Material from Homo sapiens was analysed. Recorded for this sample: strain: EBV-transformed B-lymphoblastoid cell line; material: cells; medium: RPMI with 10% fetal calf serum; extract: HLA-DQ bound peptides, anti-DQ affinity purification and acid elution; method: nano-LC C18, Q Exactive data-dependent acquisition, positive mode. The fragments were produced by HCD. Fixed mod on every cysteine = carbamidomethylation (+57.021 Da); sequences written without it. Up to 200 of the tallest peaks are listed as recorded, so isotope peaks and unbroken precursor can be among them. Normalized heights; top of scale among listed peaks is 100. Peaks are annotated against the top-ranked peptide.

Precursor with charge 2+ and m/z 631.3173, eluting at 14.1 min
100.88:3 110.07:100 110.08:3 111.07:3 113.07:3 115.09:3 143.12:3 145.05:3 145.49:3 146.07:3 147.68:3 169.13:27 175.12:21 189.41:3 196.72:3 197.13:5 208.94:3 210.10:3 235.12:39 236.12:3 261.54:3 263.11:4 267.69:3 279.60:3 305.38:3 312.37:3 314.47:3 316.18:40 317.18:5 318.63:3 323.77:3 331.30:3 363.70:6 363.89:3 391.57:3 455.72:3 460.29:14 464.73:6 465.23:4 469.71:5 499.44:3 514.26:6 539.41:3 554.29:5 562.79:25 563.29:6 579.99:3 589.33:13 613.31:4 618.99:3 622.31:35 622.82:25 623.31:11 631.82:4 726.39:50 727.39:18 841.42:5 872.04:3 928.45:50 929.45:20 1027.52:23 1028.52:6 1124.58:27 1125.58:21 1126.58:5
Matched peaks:
- imm(H), 110.07
- y8, 928.45
- y6, 726.39
- b3-H2O, 316.18
- b2, 235.12
- prec-H2O 2+, 622.31
- PV-CO internal, 169.13
- y10, 1124.58
- y10 2+, 562.79
- prec-H2O 2+ M+1, 622.82
- y9, 1027.52
- y1, 175.12
- y10 M+1, 1125.58
- y8 M+1, 929.45
- y6 M+1, 727.39
- y4, 460.29
- y5, 589.33
- prec-H2O 2+ M+2, 623.31
- y10 2+ M+1, 563.29
- y9 2+, 514.26
- y6 2+, 363.70
- y9 M+1, 1028.52
- y8 2+, 464.73
- PV internal, 197.13
- y10 M+2, 1126.58
- y7, 841.42
- b3-H2O M+1, 317.18
- y8 2+ M+1, 465.23
- y8-H2O 2+, 455.72
- imm(H) M+1, 111.07
- b2 M+1, 236.12
Likeliest peptide: HPVSDHEATLR
Match probability: 0.99
PTMs: none
Precursor mass error: -0.8 ppm
Observed mass: 1260.620 Da
Order not shown by the fragments: A8-L10